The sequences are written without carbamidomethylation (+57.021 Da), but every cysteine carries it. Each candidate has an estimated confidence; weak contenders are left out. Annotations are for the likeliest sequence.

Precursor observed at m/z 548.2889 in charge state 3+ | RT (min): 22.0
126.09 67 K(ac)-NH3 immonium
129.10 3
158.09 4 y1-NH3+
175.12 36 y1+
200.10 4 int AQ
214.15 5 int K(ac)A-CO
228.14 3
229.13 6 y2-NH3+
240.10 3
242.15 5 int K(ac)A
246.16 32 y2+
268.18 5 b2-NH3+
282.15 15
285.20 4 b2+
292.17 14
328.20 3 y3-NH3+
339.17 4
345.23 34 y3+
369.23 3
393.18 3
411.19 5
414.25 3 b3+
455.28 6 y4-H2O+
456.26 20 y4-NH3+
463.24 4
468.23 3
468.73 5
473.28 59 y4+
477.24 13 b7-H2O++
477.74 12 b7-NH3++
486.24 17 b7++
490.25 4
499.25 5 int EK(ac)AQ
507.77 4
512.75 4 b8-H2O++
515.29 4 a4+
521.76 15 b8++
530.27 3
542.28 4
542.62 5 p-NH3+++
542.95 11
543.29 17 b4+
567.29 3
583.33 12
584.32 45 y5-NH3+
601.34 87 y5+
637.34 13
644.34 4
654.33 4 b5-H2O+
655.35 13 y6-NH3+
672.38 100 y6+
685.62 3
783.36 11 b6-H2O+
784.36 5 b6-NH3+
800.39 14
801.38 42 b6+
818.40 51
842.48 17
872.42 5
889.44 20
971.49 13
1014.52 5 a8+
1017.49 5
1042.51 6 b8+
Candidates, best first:
* KREEEEK(ac)AQQVAR (confident, 99%)
Modifications: acetylation on K7; Calculated mass: 1641.8434 Da; Precursor mass error: +0.9 ppm; Protein match: Hematopoietic lineage cell-specific protein (HCLS1, P14317); Location: 251-263; Species: Homo sapiens; Order not shown by the fragments: K1-R2

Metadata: Biological source: Homo sapiens. Protease for the digest: trypsin. The peptide ions were fragmented by HCD.